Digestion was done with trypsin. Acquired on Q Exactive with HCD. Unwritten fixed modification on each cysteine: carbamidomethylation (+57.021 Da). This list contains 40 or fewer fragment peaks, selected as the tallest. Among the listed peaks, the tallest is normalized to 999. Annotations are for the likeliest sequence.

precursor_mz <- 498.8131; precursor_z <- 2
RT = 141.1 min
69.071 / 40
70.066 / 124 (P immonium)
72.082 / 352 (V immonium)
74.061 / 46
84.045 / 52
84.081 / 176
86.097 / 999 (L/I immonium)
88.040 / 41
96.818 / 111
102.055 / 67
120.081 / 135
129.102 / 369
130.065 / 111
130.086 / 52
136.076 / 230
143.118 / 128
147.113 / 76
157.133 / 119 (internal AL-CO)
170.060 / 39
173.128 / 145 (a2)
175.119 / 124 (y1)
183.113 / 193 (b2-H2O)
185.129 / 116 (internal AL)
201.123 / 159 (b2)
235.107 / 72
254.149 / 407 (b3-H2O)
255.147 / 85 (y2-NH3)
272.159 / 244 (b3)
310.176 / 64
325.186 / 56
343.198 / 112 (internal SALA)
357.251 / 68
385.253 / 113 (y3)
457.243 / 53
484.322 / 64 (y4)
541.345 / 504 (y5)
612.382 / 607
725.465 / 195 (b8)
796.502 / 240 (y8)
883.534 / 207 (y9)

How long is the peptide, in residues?
Peptide length = 10 residues.

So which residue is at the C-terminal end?
Arginine (R)

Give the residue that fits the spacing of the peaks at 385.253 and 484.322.
The two peaks differ by 99.069; this matches valine (V), residue mass 99.068.

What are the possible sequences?
ISALAGVLPR
Match confidence: confident

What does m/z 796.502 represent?
Ion: y8. m/z: 796.502. Corresponds to the last 8 residues (ALAGVLPR), charge 1+.